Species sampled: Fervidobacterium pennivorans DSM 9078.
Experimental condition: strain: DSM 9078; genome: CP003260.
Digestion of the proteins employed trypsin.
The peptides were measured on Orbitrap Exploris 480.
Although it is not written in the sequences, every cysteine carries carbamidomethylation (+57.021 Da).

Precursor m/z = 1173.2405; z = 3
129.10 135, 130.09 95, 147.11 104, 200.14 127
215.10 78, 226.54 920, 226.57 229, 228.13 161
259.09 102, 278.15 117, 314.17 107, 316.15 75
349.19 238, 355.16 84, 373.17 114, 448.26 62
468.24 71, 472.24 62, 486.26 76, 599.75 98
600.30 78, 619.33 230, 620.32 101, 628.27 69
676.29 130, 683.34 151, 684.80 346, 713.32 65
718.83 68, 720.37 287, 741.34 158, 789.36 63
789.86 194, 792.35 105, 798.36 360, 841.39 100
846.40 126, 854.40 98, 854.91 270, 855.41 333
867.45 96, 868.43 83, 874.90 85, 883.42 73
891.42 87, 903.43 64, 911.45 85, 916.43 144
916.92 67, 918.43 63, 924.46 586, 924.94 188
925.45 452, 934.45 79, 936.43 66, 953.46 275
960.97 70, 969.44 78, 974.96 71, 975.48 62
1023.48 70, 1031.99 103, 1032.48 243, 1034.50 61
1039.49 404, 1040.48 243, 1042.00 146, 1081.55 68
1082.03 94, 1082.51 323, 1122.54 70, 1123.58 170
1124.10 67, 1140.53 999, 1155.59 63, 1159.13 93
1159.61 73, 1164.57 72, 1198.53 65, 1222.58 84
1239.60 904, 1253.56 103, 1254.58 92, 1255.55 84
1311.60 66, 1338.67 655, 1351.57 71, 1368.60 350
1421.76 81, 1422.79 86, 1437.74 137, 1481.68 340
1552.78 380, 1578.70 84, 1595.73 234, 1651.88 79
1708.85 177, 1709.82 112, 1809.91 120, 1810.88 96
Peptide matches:
1. LGPMFHGNVEGNDINLGTVDVVVTDGFTGNVAMK | very strong, 99%
Theoretical neutral mass: 3516.7017 Da
Bonds covered: 24 of 33
From protein: Phosphate acyltransferase (plsX, H9UCB5)
Neutral mass: 3516.700 Da
Residues the ladder does not order: L1-H6, G7-N8, G11-N12, T18-V19, G29-N30
Explained peaks:
y1-H2O+: 129.10
y1-NH3+: 130.09
y1+: 147.11
internal IN-CO: 200.14
internal VD: 215.10
internal IN: 228.13
y2+: 278.15
internal VDV: 314.17
internal TVD: 316.15
y3+: 349.19
internal GTVD: 373.17
y4+: 448.26
y6+: 619.33
b13-NH3++: 676.29
b6+: 683.34
b13++: 684.80
y7+: 720.37
b14++: 741.34
b15-H2O++: 789.36
b15-NH3++: 789.86
b15++: 798.36
b16-NH3++: 846.40
b8+: 854.40
b16++: 854.91
b16++ M+1: 855.41
y8+: 867.45
y17-NH3++: 868.43
b17-NH3++: 874.90
b17++: 883.42
y9+: 924.46
b18-H2O++: 924.94
b9-NH3+: 936.43
b9+: 953.46
b19-NH3++: 974.96
b20-H2O++: 1031.99
b20-NH3++: 1032.48
y10+: 1039.49
b21-NH3++: 1082.03
b10+: 1082.51
y11-H2O+: 1122.54
y11+: 1140.53
y12-NH3+: 1222.58
y12+: 1239.60
b12+: 1253.56
y13+: 1338.67
b13-NH3+: 1351.57
b13+: 1368.60
y14+: 1437.74
b14+: 1481.68
y15+: 1552.78
b15-NH3+: 1578.70
b15+: 1595.73
y18+: 1809.91